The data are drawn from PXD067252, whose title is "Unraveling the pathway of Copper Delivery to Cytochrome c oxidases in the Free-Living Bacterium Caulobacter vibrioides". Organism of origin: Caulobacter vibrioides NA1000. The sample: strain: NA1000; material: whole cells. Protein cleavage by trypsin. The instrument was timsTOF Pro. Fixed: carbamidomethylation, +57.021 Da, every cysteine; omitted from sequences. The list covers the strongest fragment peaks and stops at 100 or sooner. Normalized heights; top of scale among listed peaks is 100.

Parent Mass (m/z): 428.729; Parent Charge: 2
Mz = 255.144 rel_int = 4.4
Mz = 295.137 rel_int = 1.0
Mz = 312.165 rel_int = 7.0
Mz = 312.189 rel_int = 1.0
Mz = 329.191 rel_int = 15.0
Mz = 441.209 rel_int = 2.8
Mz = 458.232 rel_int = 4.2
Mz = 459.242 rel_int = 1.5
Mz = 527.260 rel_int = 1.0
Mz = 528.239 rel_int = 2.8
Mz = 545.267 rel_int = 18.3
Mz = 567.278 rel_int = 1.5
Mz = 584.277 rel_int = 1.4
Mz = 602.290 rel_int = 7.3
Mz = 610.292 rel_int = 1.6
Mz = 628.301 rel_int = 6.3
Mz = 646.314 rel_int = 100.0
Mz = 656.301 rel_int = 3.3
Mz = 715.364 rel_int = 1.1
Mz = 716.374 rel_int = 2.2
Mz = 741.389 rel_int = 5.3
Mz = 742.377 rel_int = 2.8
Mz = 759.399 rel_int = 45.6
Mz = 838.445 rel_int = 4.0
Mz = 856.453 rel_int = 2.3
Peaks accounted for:
y2-NH3 255.144
y3-NH3 312.165
b3 312.189
y3 329.191
y4-NH3 441.209
y4 458.232
y5-H2O 527.260
y5-NH3 528.239
y5 545.267
b6-H2O 567.278
y6-H2O 628.301
y6 646.314
y7-H2O 741.389
y7-NH3 742.377
y7 759.399
prec 856.453
Peptide candidates:
* PLTSEGPR, probability 0.99
Mods: none
Molecular formula: C36H61N11O13
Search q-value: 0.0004
Source protein: TonB1 protein (tonB1, A0A0H3C912)
Observed mass: 855.443 Da
Order not fixed by the main ion series: G6-R8